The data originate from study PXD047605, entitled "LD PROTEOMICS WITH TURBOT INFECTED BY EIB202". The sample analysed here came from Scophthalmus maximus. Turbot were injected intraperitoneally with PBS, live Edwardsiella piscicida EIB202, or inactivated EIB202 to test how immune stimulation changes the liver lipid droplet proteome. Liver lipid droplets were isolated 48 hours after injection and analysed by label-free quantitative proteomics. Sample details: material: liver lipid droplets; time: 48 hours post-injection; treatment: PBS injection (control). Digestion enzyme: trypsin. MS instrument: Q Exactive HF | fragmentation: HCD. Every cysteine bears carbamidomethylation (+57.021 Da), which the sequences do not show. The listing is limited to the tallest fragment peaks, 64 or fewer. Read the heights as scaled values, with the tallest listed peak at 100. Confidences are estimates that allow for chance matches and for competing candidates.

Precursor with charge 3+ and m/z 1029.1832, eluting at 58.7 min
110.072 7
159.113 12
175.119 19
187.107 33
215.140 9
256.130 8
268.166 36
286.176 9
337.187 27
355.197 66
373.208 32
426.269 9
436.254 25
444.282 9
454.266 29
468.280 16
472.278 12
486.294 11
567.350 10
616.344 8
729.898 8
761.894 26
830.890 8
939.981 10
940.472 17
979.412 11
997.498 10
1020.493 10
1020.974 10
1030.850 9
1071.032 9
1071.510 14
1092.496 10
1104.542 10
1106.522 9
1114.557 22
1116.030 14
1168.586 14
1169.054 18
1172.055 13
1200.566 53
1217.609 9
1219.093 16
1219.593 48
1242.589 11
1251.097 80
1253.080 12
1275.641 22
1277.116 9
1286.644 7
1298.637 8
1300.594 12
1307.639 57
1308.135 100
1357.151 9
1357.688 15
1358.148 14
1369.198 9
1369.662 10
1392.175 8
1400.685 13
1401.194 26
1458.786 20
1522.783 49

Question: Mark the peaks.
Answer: 175.12 [y1 +R] | 616.34 [y5] | 1104.54 [y9] | 1522.78 [y13] | 761.89 [y13^2] | 939.98 [y16^2 +EQV] | 997.50 [y17^2 +D] | 1071.03 [y18^2 +F] | 1114.56 [y19^2 +S] | 1172.06 [y20^2 +D] | 1200.57 [y21^2 +G] | 1251.10 [y22^2 +T] | 1307.64 [y23^2 +I] | 1357.15 [y24^2 +V] | 1400.69 [y25^2 +S] | 187.11 [b2 +VS] | 286.18 [b3 +V] | 373.21 [b4 +S] | 472.28 [b5 +V] | 1392.18 [b26^2] | 1458.79 [y13-64] | 729.90 [y13-64^2] | 1219.09 [y22-64^2] | 1242.59 [y22-17^2] | 1275.64 [y23-64^2] | 1298.64 [y23-18^2] | 268.17 [b3-18] | 355.20 [b4-18] | 454.27 [b5-18] | 567.35 [b6-18] | 159.11 [a2] | 444.28 [a5] | 215.14 [internal IT] | 110.07 [imm(H)] | 1308.14 [y23^2 13C] | 1401.19 [y25^2 13C]

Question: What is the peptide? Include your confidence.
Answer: VSVSVITGDSFDEQVPAHLNQM[Oxidation]VAELQR (high)